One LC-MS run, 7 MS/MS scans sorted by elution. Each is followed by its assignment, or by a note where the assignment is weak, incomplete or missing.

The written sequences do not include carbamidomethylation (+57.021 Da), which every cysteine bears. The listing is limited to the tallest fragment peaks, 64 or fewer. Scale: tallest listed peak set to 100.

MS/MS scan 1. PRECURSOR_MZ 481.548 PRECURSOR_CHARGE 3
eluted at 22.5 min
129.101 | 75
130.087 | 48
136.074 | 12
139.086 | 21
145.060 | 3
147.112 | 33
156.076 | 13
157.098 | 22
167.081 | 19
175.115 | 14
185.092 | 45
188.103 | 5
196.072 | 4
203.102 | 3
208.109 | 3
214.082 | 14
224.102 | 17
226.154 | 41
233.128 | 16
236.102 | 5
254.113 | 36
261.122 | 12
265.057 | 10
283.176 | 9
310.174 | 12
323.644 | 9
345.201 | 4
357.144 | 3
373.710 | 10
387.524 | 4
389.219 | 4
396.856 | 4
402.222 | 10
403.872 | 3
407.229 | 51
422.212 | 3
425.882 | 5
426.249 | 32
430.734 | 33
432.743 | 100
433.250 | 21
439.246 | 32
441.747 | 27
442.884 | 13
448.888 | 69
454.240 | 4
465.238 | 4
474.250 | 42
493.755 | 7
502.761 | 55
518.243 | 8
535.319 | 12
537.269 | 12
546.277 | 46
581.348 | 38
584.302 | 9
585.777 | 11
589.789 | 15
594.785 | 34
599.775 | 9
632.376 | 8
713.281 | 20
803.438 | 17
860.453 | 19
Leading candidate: S[+79.9663]PSSGSGGGGPKPYK
Probability correct: 99%
Matched peaks: 129.101 y1-H2O; 130.087 y1-NH3; 136.074 immonium Y; 145.060 int SG; 147.112 y1; 157.098 int PS-CO; 167.081 b2-H3PO4; 185.092 int PS; 226.154 int PK; 233.128 int PY-CO; 254.113 b3-H3PO4; 261.122 int PY; 265.057 b2; 283.176 int GPK; 310.174 y2; 345.201 y6^2+; 373.710 y7^2+; 389.219 y3-H2O; 402.222 y8^2+; 407.229 y3; 425.882 y14^3+; 430.734 y9^2+; 448.888 precursor-H3PO4^3+; 465.238 y10-H2O^2+; 474.250 y10^2+; 493.755 y11-H2O^2+; 502.761 y11^2+; 518.243 b13-H3PO4^2+; 535.319 y4; 537.269 y12-H2O^2+; 546.277 y12^2+; 589.789 y13^2+; 599.775 b14-H3PO4^2+; 632.376 y5; 713.281 b10-H3PO4; 803.438 y8; 860.453 y9

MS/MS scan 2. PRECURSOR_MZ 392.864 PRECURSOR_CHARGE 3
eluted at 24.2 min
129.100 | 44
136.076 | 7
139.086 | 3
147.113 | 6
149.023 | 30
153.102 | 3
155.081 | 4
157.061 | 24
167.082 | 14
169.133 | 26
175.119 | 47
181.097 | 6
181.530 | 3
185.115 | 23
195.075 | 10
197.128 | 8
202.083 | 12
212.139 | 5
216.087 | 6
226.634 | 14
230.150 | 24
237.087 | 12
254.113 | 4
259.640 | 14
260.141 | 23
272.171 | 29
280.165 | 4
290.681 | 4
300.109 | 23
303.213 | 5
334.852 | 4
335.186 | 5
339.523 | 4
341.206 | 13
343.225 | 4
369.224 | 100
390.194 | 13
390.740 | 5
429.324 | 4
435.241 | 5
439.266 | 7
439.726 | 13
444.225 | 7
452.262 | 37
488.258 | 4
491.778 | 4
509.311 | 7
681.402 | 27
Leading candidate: NSPVTKT[+79.9663]PPR
Probability correct: 99%
Matched peaks: 169.133 int PV-CO; 175.119 y1; 185.115 y3^2+; 197.128 int PV; 202.083 b2; 212.139 int TK-H2O; 226.634 y4-H3PO4^2+; 230.150 int TK; 272.171 y2; 290.681 y5-H3PO4^2+; 341.206 y6-H3PO4^2+; 369.224 y3; 390.194 y6^2+; 390.740 y7-H3PO4^2+; 439.266 y8-H3PO4^2+; 439.726 y7^2+; 452.262 y4-H3PO4; 488.258 y8^2+; 681.402 y6-H3PO4

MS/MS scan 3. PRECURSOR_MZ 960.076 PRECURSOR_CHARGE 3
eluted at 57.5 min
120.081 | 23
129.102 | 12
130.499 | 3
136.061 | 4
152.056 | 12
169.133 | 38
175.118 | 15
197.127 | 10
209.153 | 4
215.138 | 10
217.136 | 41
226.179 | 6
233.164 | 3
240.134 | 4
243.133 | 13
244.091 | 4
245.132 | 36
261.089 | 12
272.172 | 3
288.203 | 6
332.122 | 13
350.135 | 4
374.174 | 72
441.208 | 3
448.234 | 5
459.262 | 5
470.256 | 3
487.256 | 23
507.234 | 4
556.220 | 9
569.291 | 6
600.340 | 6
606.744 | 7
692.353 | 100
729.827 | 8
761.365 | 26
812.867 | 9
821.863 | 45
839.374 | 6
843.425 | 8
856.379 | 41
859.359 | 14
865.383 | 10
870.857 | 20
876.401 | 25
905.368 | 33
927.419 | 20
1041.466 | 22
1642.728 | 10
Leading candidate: LMELLNEKS[+79.9663]PSSQETHDS[+79.9663]PFCLR
Probability correct: 99%
Matched peaks: 120.081 immonium F; 175.118 y1; 215.138 int EL-CO; 217.136 a2; 243.133 int EL; 244.091 int NE; 245.132 b2; 261.089 int ME; 288.203 y2; 374.174 b3; 448.234 y3; 459.262 a4; 487.256 b4; 507.234 y8-H3PO4^2+; 556.220 y8^2+; 600.340 b5; 606.744 y9^2+; 692.353 y5; 729.827 y12-H3PO4^2+; 761.365 y6-H3PO4; 821.863 y14-H3PO4^2+; 843.425 b7; 859.359 y6; 870.857 y14^2+; 876.401 y7-H3PO4; 905.368 y15-H3PO4^2+; 927.419 precursor-H3PO4^3+; 1642.728 y14-H3PO4

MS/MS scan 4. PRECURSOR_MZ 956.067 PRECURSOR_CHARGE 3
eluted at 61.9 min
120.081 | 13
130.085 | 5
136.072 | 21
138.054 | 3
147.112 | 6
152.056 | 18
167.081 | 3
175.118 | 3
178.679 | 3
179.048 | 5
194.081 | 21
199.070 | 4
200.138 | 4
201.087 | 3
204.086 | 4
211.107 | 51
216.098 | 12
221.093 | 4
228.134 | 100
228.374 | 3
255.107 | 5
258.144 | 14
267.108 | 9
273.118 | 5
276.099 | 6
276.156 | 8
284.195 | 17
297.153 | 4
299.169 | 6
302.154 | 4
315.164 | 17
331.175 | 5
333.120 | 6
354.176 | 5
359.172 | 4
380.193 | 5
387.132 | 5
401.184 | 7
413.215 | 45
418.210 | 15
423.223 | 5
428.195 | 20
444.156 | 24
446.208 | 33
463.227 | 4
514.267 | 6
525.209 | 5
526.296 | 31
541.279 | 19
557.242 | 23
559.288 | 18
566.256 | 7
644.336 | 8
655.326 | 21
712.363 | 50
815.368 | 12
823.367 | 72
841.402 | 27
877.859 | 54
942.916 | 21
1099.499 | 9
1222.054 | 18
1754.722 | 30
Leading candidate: VQSGMGLILQGYES[+79.9663]GS[+79.9663]EEEGEIHEK
Probability correct: 30%
Also possible: VQSGMGLILQGY[+79.9663]ESGS[+79.9663]EEEGEIHEK (25%); VQSGMGLILQGY[+79.9663]ES[+79.9663]GSEEEGEIHEK (25%); VQS[+79.9663]GMGLILQGYES[+79.9663]GSEEEGEIHEK (5%)
These differ only in where the modification sits.
Matched peaks (first sequence): 130.085 y1-NH3; 147.112 y1; 200.138 a2; 211.107 b2-NH3; 228.134 b2; 255.107 int QSG-H2O; 258.144 y2-H2O; 273.118 int QSG; 276.099 int SGM; 276.156 y2; 284.195 int GLI; 297.153 b3-H2O; 299.169 int LQG; 302.154 int MGL; 315.164 b3; 333.120 int SGMG; 354.176 b4-H2O; 359.172 int GMGL; 380.193 int EIH; 413.215 y3; 526.296 y4; 655.326 b7-H2O; 712.363 y6; 841.402 y7; 1099.499 y9

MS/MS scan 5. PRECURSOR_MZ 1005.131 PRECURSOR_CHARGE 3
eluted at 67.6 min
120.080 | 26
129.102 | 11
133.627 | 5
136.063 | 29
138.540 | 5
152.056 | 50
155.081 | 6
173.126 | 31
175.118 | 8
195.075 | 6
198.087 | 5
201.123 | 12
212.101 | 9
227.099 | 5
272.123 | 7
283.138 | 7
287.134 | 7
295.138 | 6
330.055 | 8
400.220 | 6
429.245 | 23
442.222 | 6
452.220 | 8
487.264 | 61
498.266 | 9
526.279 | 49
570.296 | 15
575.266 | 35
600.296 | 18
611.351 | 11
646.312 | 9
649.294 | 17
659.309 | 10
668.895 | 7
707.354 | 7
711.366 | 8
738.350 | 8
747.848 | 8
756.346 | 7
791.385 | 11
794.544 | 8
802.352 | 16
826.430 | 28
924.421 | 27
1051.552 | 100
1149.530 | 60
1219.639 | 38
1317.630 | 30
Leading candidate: SLSLS[+79.9663]MHSLNFITANPAPQSQLS[+79.9663]PNAK
Probability correct: 35%
Also possible: SLS[+79.9663]LSMHSLNFITANPAPQSQLS[+79.9663]PNAK (35%); S[+79.9663]LSLSMHSLNFITANPAPQSQLS[+79.9663]PNAK (10%); SLSLSMHS[+79.9663]LNFITANPAPQSQLS[+79.9663]PNAK (10%)
These differ only in where the modification sits.
Matched peaks (first sequence): 120.080 immonium F; 129.102 y1-H2O; 173.126 a2; 201.123 b2; 212.101 int NP; 283.138 int ANP; 287.134 int TAN; 400.220 int ITAN; 429.245 y4; 498.266 y5-H3PO4; 526.279 y10-H3PO4^2+; 575.266 y10^2+; 600.296 b11-H3PO4^2+; 611.351 y6-H3PO4; 649.294 b11^2+; 659.309 y12^2+; 707.354 b13-H3PO4^2+; 738.350 b7-H3PO4; 747.848 b13-NH3^2+; 756.346 b13^2+; 826.430 y8-H3PO4; 924.421 y8; 1051.552 y10-H3PO4; 1149.530 y10; 1219.639 y12-H3PO4; 1317.630 y12

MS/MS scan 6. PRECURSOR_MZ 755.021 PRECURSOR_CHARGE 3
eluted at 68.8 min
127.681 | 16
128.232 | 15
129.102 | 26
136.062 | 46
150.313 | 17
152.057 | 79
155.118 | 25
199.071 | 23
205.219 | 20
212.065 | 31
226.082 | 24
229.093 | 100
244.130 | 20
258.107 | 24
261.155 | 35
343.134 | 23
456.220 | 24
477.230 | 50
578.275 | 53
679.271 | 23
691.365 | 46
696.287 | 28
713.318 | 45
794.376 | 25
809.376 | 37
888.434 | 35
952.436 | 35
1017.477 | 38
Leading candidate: NNNIDAAIENIENM[+15.9949]LTSENK
Probability correct: 90%
Matched peaks: 129.102 y1-H2O; 212.065 b2-NH3; 229.093 b2; 244.130 y2-NH3; 258.107 int DAA; 261.155 y2; 343.134 b3; 456.220 b4; 477.230 y4; 578.275 y5; 691.365 y6; 696.287 b7-NH3; 713.318 b7; 809.376 b8-NH3; 888.434 y8-CH4SO; 952.436 y8; 1017.477 y9-CH4SO

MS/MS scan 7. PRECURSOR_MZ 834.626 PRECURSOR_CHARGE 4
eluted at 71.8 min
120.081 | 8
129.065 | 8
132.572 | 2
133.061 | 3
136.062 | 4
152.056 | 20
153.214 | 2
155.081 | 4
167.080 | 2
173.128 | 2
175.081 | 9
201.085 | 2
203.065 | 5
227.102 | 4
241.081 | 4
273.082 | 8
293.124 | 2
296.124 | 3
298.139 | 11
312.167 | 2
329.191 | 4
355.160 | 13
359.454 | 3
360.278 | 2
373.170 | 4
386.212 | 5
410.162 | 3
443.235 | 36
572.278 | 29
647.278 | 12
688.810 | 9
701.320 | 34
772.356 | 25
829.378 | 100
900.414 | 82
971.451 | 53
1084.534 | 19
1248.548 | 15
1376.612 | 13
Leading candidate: DSLGDFIEHYAQLGPSS[+79.9663]PEQLAAGAEEGGGPR
Probability correct: 70%
Also possible: DSLGDFIEHYAQLGPS[+79.9663]SPEQLAAGAEEGGGPR (20%)
These differ only in where the modification sits.
Matched peaks (first sequence): 120.081 immonium F; 129.065 int AG; 155.081 int GP; 201.085 int AE; 203.065 b2; 227.102 int PE; 298.139 b3-H2O; 312.167 y3-NH3; 329.191 y3; 355.160 b4-H2O; 373.170 b4; 386.212 y4; 443.235 y5; 572.278 y6; 688.810 b12^2+; 701.320 y7; 772.356 y8; 829.378 y9; 900.414 y10; 971.451 y11; 1084.534 y12; 1248.548 b11; 1376.612 b12

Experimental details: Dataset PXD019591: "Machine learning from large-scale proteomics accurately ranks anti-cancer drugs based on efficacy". The specimen is from Homo sapiens. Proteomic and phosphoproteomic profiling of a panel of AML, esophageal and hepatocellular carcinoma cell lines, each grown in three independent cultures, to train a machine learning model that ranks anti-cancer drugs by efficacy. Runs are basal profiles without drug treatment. Recorded for this sample: material: cancer cell line. The digestion used trypsin. Recorded on Q Exactive Plus.